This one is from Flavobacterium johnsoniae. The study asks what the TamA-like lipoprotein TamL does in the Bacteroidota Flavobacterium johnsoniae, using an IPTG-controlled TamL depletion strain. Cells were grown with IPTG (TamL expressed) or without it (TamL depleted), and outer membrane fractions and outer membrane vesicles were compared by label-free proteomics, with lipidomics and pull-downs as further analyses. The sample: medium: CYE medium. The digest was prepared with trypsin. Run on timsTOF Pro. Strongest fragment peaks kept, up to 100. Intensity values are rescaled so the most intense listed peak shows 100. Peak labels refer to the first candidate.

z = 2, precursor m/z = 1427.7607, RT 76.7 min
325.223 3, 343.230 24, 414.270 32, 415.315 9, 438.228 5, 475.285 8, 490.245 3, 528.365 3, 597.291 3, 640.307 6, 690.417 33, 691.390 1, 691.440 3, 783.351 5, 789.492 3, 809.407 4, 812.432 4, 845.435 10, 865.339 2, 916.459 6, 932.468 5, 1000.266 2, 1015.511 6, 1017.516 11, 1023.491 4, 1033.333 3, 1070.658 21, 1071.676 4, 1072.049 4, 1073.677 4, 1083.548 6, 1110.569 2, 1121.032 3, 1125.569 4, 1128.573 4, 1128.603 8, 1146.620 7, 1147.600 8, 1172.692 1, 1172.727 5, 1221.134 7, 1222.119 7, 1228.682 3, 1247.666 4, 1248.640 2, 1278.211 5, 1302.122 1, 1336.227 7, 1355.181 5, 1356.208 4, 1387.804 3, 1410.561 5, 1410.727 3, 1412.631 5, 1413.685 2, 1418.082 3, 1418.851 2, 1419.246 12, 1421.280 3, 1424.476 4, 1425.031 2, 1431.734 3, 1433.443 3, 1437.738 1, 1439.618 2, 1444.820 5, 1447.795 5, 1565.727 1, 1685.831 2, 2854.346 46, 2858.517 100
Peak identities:
  343.230 y3
  414.270 y4
  690.417 y6
  789.492 y7
  1070.658 y10
  1387.804 y13
  1444.820 y14
  845.435 b9
  932.468 b10
  1146.620 b12
  1247.666 b13
  1410.727 b14
  325.223 y3-H2O
  1015.511 b11-H2O
  1128.603 b12-H2O
  1565.727 b16-NH3
  1419.246 prec-NH3 2+
Candidates, best first:
  LANTTSSGISTITYGDTTPALVYIAPVK (90%)
PTMs: none | Monoisotopic mass: 2853.5012 Da | Intensity explained: 34% | Bond coverage: 11 of 27 | Source protein: Hypothetical lipoprotein (Fjoh_0405, A5FMX3) | Taxon: Flavobacterium johnsoniae | Precursor neutral mass: 2853.507 Da